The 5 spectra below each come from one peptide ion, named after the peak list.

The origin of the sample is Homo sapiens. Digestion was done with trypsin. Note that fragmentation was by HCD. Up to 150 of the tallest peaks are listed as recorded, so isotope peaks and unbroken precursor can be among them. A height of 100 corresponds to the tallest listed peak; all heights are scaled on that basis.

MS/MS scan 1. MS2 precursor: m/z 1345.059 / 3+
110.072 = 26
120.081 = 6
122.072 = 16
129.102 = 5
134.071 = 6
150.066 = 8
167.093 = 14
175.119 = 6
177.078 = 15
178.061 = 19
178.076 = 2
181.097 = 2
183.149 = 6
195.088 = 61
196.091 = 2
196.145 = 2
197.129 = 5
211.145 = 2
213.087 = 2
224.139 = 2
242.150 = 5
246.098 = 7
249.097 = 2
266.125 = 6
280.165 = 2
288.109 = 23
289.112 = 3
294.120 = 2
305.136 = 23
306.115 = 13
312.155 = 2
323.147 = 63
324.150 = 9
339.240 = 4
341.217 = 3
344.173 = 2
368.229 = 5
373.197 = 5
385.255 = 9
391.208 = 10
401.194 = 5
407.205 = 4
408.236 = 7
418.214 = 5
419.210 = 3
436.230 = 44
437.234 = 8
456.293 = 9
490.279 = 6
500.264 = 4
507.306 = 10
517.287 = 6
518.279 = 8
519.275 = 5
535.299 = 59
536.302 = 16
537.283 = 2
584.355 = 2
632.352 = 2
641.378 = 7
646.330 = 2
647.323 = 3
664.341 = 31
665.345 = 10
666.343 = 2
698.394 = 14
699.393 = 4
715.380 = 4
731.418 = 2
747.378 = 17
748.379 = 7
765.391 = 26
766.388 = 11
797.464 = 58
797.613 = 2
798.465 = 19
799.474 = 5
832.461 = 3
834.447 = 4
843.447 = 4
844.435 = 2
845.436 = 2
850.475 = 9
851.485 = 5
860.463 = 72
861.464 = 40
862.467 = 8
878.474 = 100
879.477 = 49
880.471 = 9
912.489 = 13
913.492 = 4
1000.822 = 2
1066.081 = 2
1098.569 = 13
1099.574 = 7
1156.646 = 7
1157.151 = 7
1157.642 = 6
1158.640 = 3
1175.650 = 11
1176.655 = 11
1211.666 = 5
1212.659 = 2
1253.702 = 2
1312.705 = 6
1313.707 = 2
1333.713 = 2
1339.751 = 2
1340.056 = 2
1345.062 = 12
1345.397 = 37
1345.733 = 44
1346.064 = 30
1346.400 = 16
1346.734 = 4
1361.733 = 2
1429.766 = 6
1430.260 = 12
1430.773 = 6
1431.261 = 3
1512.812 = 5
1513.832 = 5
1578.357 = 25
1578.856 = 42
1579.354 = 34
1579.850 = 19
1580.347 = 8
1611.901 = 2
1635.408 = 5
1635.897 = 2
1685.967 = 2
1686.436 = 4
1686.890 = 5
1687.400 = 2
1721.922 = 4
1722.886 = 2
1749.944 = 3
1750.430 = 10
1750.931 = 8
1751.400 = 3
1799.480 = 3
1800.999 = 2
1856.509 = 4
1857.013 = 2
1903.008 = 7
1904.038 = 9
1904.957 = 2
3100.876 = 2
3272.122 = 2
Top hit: GHQLVETLPTVGFNVEPLKAPGHVSLTLWDVGGQAPLR
Probability correct: 98%
Other candidates: n/a
Molecular formula: C184H290N50O52
Bonds covered: 23 of 37
Fragment annotation: 175.119: y1+, 385.255: y3+, 456.293: y4+, 584.355: y5+, 641.378: y6+, 698.394: y7+, 797.464: y8+, 912.489: y9+, 1098.569: y10+, 1211.666: y11+, 1312.705: y12+, 1512.812: y14+, 1611.901: y15+, 1903.008: y18+, 1156.646: y22++, 1429.766: y27++, 1578.357: y30++, 1749.944: y33++, 1799.480: y34++, 195.088: b2+, 323.147: b3+, 436.230: b4+, 535.299: b5+, 664.341: b6+, 765.391: b7+, 878.474: b8+, 1175.650: b11+, 1066.081: b20++, 368.229: y3-NH3+, 177.078: b2-H2O+, 305.136: b3-H2O+, 306.115: b3-NH3+, 418.214: b4-H2O+, 419.210: b4-NH3+, 517.287: b5-H2O+, 518.279: b5-NH3+, 646.330: b6-H2O+, 647.323: b6-NH3+, 860.463: b8-H2O+, 1361.733: b13-H2O+, 167.093: a2+, 408.236: a4+, 507.306: a5+, 850.475: a8+, 1345.062: p+++, 183.149: LP-CO internal, 211.145: LP internal, 242.150: QL internal, 266.125: HQ internal, 339.240: PLK internal, 341.217: QLV internal, 391.208: PGHV internal, 110.072: immonium H, 120.081: immonium F, 196.091: b2+ isotope, 324.150: b3+ isotope, 437.234: b4+ isotope, 536.302: b5+ isotope, 665.345: b6+ isotope, 666.343: b6+ 2nd isotope, 699.393: y7+ isotope, 766.388: b7+ isotope, 798.465: y8+ isotope, 799.474: y8+ 2nd isotope, 851.485: a8+ isotope, 861.464: b8-H2O+ isotope, 862.467: b8-H2O+ 2nd isotope, 879.477: b8+ isotope, 913.492: y9+ isotope, 1099.574: y10+ isotope, 1157.151: y22++ isotope, 1176.655: b11+ isotope, 1212.659: y11+ isotope, 1313.707: y12+ isotope, 1345.397: p+++ isotope, 1345.733: p+++ 2nd isotope, 1346.064: p+++ 3rd isotope, 1430.260: y27++ isotope, 1430.773: y27++ 2nd isotope, 1578.856: y30++ isotope, 1579.354: y30++ 2nd isotope, 1579.850: y30++ 3rd isotope

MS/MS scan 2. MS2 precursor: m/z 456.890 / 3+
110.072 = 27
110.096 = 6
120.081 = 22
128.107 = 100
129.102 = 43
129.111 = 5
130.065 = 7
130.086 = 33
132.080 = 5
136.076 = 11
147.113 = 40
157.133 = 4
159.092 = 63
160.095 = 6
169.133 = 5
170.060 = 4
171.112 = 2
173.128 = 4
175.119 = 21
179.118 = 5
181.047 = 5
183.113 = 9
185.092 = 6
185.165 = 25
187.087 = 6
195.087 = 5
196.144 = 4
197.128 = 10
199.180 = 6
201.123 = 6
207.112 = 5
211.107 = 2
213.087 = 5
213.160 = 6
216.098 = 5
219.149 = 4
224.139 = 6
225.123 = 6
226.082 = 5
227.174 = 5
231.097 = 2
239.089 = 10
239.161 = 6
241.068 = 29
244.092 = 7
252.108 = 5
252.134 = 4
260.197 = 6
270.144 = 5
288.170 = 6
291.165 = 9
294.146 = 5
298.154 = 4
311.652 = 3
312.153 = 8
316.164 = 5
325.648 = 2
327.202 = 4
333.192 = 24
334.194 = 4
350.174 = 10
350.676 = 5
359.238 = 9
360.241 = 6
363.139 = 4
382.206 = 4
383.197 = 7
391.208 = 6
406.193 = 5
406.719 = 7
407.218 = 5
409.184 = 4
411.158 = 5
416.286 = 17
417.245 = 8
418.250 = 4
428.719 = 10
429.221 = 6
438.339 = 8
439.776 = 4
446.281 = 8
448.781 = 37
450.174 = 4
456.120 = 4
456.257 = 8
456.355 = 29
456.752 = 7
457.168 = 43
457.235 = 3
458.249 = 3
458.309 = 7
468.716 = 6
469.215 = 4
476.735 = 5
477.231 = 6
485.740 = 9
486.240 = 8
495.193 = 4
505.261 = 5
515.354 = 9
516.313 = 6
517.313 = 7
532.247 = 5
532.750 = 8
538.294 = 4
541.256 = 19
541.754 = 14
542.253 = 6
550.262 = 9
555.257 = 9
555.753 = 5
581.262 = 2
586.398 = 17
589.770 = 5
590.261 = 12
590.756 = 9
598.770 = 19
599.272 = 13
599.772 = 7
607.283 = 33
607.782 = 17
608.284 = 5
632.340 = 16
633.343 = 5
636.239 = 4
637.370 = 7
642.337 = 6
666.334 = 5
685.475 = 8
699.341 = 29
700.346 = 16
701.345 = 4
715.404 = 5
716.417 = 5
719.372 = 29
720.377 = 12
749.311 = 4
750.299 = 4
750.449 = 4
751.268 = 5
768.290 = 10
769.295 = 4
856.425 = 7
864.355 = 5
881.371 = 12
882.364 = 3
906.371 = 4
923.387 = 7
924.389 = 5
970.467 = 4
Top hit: [Acetyl]-LNENHSGELWK
Probability correct: 99%
Other candidates: n/a
Molecular formula: C60H89N17O20
Bonds covered: 9 of 10
Fragment annotation: 147.113: y1+, 333.192: y2+, 632.340: y5+, 719.372: y6+, 856.425: y7+, 428.719: y7++, 970.467: y8+, 485.740: y8++, 550.262: y9++, 607.283: y10++, 270.144: b2+, 325.648: b5++, 923.387: b8+, 129.102: y1-H2O+, 130.086: y1-NH3+, 316.164: y2-NH3+, 476.735: y8-H2O++, 477.231: y8-NH3++, 541.256: y9-H2O++, 598.770: y10-NH3++, 252.134: b2-H2O+, 128.107: a1+, 216.098: NE-CO internal, 226.082: NE-H2O internal, 244.092: NE internal, 252.108: NH internal, 495.193: NENH internal, 110.072: immonium H, 159.092: immonium W, 129.111: a1+ isotope, 160.095: immonium W isotope, 334.194: y2+ isotope, 429.221: y7++ isotope, 486.240: y8++ isotope, 541.754: y9-H2O++ isotope, 542.253: y9-H2O++ 2nd isotope, 599.272: y10-NH3++ isotope, 599.772: y10-NH3++ 2nd isotope, 607.782: y10++ isotope, 608.284: y10++ 2nd isotope, 633.343: y5+ isotope, 720.377: y6+ isotope, 924.389: b8+ isotope

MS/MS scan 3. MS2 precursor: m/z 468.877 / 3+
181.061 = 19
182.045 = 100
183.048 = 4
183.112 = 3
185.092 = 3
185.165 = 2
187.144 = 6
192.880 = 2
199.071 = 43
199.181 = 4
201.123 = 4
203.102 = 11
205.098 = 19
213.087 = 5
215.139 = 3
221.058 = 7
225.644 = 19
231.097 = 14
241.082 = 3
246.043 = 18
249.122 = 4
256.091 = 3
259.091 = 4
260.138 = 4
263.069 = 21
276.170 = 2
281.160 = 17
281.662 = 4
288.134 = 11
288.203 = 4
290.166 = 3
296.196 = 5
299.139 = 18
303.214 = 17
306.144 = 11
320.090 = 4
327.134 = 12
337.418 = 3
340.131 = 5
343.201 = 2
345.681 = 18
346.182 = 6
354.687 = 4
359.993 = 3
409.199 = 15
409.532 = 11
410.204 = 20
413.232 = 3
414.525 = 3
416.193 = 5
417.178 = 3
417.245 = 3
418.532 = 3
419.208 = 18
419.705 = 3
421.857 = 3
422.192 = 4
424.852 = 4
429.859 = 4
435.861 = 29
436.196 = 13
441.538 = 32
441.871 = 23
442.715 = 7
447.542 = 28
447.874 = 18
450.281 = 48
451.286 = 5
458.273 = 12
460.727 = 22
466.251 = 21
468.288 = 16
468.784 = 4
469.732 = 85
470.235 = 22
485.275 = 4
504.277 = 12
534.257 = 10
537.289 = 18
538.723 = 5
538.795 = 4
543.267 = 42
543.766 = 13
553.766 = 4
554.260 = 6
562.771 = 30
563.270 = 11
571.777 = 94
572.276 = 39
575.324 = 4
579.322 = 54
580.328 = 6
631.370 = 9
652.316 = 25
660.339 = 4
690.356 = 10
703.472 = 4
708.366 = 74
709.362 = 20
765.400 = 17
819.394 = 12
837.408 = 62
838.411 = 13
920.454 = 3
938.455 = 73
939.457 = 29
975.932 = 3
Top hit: DM[Oxidation]GFTEEEFKR
Probability correct: 99%
Other candidates: n/a
Molecular formula: C60H89N15O22S
Bonds covered: 8 of 10
Fragment annotation: 303.214: y2+, 450.281: y3+, 225.644: y3++, 579.322: y4+, 290.166: y4++, 708.366: y5+, 354.687: y5++, 837.408: y6+, 419.208: y6++, 938.455: y7+, 543.267: y8++, 571.777: y9++, 263.069: b2+, 320.090: b3+, 281.160: y4-H2O++, 690.356: y5-H2O+, 345.681: y5-H2O++, 819.394: y6-H2O+, 410.204: y6-H2O++, 460.727: y7-H2O++, 534.257: y8-H2O++, 562.771: y9-H2O++, 199.071: b2-CH4SO+, 256.091: b3-CH4SO+, 447.542: p-CH4SO+++, 203.102: TE-CO internal, 205.098: GF internal, 213.087: TE-H2O internal, 231.097: TE internal, 241.082: EE-H2O internal, 249.122: FT internal, 259.091: EE internal, 276.170: FK internal, 288.134: GFT-H2O internal, 306.144: GFT internal, 281.662: y4-H2O++ isotope, 346.182: y5-H2O++ isotope, 447.874: p-CH4SO+++ isotope, 451.286: y3+ isotope, 543.766: y8++ isotope, 563.270: y9-H2O++ isotope, 572.276: y9++ isotope, 580.328: y4+ isotope, 838.411: y6+ isotope, 939.457: y7+ isotope

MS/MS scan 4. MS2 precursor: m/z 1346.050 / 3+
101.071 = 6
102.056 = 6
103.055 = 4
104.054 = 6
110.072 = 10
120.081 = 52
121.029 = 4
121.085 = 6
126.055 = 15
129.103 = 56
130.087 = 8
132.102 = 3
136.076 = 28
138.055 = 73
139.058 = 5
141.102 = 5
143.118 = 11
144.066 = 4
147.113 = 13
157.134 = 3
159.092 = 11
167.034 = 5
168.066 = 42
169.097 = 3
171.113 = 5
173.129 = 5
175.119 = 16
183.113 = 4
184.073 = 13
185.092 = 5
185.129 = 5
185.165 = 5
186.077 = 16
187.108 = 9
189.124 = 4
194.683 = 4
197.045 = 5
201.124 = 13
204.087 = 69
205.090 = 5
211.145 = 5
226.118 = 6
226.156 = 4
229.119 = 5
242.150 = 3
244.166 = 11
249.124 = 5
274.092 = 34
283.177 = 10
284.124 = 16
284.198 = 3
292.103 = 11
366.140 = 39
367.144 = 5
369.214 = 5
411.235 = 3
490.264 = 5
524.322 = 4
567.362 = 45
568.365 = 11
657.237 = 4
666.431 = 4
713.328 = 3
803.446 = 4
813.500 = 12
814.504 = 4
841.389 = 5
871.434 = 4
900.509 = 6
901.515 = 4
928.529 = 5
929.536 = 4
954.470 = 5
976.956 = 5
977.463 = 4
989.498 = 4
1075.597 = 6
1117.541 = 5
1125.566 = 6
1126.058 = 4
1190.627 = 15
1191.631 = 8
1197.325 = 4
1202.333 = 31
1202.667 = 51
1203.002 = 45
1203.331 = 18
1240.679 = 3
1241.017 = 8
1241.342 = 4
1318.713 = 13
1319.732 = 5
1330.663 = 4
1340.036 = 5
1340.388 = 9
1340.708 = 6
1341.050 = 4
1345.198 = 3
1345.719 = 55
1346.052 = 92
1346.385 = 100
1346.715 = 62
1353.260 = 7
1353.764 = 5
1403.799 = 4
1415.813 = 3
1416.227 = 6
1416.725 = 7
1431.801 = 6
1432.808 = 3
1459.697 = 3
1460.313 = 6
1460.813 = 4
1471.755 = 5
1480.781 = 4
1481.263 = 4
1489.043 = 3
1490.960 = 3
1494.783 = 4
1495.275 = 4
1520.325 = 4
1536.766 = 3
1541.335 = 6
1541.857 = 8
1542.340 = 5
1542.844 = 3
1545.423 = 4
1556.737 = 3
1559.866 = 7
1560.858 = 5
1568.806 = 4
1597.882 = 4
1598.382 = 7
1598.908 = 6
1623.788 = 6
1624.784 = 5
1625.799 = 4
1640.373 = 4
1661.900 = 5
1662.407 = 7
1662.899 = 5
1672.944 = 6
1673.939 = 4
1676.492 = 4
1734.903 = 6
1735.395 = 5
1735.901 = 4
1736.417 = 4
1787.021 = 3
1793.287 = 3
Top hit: WEDPGKQLYNVEATSYALLALLQLKDFDFVPPVVR at M+1
Probability correct: 90%
Other candidates: n/a
Molecular formula: C190H288N44O53
Bonds covered: 21 of 34
Fragment annotation: 175.119: y1+, 567.362: y5+, 666.431: y6+, 813.500: y7+, 928.529: y8+, 1075.597: y9+, 1190.627: y10+, 1318.713: y11+, 1431.801: y12+, 1559.866: y13+, 1672.944: y14+, 1353.260: y24++, 1541.335: y27++, 1597.882: y28++, 1661.900: y29++, 1202.333: y32+++, 1240.679: y33+++, 713.328: b6+, 841.389: b7+, 954.470: b8+, 1117.541: b9+, 1330.663: b11+, 1459.697: b12+, 976.956: b17++, 1125.566: b20++, 1480.781: b26++, 1734.903: b30++, 1541.857: y13-H2O+, 1471.755: b26-H2O++, 1340.036: p-NH3+++, 1345.719: p+++, 283.177: PGK internal, 411.235: PGKQ internal, 490.264: LYNV internal, 524.322: PGKQL internal, 101.071: immonium Q, 102.056: immonium E, 120.081: immonium F, 136.076: immonium Y, 159.092: immonium W, 121.085: immonium F isotope, 568.365: y5+ isotope, 814.504: y7+ isotope, 929.536: y8+ isotope, 977.463: b17++ isotope, 1126.058: b20++ isotope, 1191.631: y10+ isotope, 1202.667: y32+++ isotope, 1203.002: y32+++ 2nd isotope, 1203.331: y32+++ 3rd isotope, 1241.017: y33+++ isotope, 1241.342: y33+++ 2nd isotope, 1346.052: p+++ isotope, 1346.385: p+++ 2nd isotope, 1346.715: p+++ 3rd isotope, 1353.764: y24++ isotope, 1432.808: y12+ isotope, 1560.858: y13+ isotope, 1598.382: y28++ isotope, 1662.407: y29++ isotope, 1662.899: y29++ 2nd isotope, 1673.939: y14+ isotope, 1735.395: b30++ isotope, 1735.901: b30++ 2nd isotope, 1736.417: b30++ 3rd isotope

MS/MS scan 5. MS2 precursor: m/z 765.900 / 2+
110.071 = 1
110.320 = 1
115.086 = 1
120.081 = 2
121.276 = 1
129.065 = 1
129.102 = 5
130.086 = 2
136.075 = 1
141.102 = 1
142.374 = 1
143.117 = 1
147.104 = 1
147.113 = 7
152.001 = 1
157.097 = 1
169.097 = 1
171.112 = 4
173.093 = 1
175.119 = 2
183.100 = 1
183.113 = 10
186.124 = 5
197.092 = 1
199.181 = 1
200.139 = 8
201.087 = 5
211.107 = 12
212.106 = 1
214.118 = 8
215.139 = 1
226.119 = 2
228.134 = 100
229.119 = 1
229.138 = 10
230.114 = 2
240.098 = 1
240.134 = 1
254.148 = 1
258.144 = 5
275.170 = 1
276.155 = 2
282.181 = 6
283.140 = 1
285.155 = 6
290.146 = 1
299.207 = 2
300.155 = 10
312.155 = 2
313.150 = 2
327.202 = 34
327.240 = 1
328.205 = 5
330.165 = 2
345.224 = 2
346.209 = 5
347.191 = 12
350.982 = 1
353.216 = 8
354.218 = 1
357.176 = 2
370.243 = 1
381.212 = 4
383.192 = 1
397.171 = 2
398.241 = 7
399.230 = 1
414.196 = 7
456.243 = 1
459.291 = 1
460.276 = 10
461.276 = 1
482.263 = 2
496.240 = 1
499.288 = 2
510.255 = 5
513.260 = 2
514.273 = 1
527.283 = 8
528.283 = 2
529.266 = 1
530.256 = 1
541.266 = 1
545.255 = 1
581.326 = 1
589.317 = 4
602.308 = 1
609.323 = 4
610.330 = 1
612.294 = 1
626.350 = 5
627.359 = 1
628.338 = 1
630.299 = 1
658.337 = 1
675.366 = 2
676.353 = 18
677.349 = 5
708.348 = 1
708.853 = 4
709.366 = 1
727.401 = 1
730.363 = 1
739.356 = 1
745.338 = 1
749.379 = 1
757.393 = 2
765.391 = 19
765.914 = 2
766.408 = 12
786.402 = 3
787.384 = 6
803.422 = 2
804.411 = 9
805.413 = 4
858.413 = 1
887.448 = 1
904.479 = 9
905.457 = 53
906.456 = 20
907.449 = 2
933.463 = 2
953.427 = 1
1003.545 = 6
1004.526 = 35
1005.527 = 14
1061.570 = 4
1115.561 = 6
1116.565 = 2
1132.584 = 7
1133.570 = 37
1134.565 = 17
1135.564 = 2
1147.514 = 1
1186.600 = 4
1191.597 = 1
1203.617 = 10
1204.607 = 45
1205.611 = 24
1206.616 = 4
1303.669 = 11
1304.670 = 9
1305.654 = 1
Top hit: LNVAEVTQSEIAQ[Deamidated]K
Probability correct: 99%
Other candidates: n/a
Molecular formula: C65H111N17O25
Bonds covered: 13 of 13
Fragment annotation: 147.113: y1+, 276.155: y2+, 347.191: y3+, 460.276: y4+, 589.317: y5+, 676.353: y6+, 804.411: y7+, 905.457: y8+, 1004.526: y9+, 1133.570: y10+, 1204.607: y11+, 1303.669: y12+, 709.366: y13++, 228.134: b2+, 327.202: b3+, 398.241: b4+, 527.283: b5+, 626.350: b6+, 727.401: b7+, 129.102: y1-H2O+, 130.086: y1-NH3+, 258.144: y2-H2O+, 330.165: y3-NH3+, 658.337: y6-H2O+, 786.402: y7-H2O+, 787.384: y7-NH3+, 887.448: y8-H2O+, 1115.561: y10-H2O+, 1186.600: y11-H2O+, 211.107: b2-NH3+, 381.212: b4-NH3+, 510.255: b5-NH3+, 609.323: b6-NH3+, 200.139: a2+, 299.207: a3+, 370.243: a4+, 499.288: a5+, 757.393: p-NH3++, 143.117: VA-CO internal, 171.112: VA internal, 173.093: AE-CO internal, 186.124: NV-CO internal, 201.087: AE internal, 214.118: NV internal, 229.119: EV internal, 230.114: TQ internal, 285.155: NVA internal, 300.155: VAE internal, 414.196: NVAE internal, 229.138: b2+ isotope, 328.205: b3+ isotope, 461.276: y4+ isotope, 528.283: b5+ isotope, 610.330: b6-NH3+ isotope, 627.359: b6+ isotope, 805.413: y7+ isotope, 906.456: y8+ isotope, 1005.527: y9+ isotope, 1116.565: y10-H2O+ isotope, 1134.565: y10+ isotope, 1135.564: y10+ 2nd isotope, 1205.611: y11+ isotope, 1206.616: y11+ 2nd isotope, 1304.670: y12+ isotope